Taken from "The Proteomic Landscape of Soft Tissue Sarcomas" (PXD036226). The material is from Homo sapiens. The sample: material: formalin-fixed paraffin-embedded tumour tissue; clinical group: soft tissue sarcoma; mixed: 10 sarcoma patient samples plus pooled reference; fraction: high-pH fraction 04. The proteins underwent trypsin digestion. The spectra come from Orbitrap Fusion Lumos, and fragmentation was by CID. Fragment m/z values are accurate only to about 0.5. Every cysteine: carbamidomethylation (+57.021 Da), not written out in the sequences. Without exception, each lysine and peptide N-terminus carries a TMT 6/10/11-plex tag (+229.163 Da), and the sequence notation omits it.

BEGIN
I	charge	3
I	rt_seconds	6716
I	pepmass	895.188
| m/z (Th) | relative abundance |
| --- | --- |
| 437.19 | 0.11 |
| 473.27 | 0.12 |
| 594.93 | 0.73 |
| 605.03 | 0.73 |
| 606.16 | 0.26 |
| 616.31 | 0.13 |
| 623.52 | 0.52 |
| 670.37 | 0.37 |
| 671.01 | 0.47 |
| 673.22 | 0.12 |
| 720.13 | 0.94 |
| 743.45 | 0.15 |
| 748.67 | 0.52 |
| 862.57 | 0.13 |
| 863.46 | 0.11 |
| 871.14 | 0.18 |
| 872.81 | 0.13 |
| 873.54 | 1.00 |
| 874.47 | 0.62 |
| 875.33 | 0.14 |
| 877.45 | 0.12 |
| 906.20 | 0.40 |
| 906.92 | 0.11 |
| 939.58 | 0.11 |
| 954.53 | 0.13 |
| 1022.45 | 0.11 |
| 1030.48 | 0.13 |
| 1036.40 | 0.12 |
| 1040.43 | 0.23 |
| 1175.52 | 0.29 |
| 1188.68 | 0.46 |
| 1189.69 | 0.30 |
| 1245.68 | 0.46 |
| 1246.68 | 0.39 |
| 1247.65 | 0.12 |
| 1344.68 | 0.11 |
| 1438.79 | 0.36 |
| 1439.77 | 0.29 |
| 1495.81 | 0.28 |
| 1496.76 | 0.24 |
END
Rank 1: VAQNTPVTWLVGPFAPGITEK
Assignment confidence: fairly confident, 90%
Chemical formula: C120[13C]8H201N27[15N]2O33 | Explained intensity: 75% | Organism: Homo sapiens | Measured neutral mass: 2682.542 Da | Residues the ladder does not order: V1-T5, P6-V7, W9-L10, P13-F14, G17-K21
Assigned peaks: 873.54 y6 | 437.19 y6++ | 473.27 y7++ | 1188.68 y9 | 594.93 y9++ | 1245.68 y10 | 623.52 y10++ | 1344.68 y11 | 673.22 y11++ | 872.81 y14++ | 743.45 b5 | 939.58 b7 | 1040.43 b8 | 670.37 b10++ | 1438.79 b11 | 720.13 b11++ | 1495.81 b12 | 748.67 b12++ | 906.20 b15++ | 954.53 b16++ | 1030.48 b18-H2O++ | 874.47 y6 13C | 1189.69 y9 13C | 1246.68 y10 13C | 1439.77 b11 13C | 1496.76 b12 13C